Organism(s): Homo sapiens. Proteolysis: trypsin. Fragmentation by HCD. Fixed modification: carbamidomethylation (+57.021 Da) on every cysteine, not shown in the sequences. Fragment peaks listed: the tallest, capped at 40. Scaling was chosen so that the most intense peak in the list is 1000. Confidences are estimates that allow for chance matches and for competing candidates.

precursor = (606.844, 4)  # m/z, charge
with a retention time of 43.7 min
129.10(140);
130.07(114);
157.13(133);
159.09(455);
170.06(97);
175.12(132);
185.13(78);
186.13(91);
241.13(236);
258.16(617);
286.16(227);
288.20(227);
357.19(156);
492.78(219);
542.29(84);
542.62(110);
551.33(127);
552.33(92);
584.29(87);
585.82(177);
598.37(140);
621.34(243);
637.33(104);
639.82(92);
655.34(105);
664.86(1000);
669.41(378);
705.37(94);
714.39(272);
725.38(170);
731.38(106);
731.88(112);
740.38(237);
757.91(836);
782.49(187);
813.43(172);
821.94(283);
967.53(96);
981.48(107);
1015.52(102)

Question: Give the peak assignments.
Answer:
a2: 157.13
imm W: 159.09
y1: 175.12
b2: 185.13
int WV-CO: 258.16
int WV: 286.16
y2: 288.20
int WVA: 357.19
y8^2: 492.78
y9^2: 585.82
b5: 598.37
y10^2: 621.34
y11^2: 664.86
b6: 669.41
y12^2: 714.39
y13^2: 757.91
b7: 782.49
y14-NH3^2: 813.43
y14^2: 821.94
y8-NH3: 967.53

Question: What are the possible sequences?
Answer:
1. LAKWVAIQSVSAWPEKRGEIR (confidence 0.99)

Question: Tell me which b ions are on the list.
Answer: b2, b5, b6 and b7.

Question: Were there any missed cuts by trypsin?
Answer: The number of missed sites is 3: after K3, K16 and R17.

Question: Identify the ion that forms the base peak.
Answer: At m/z 664.86: y11^2, corresponding to the last 11 residues (SAWPEKRGEIR), charge 2+.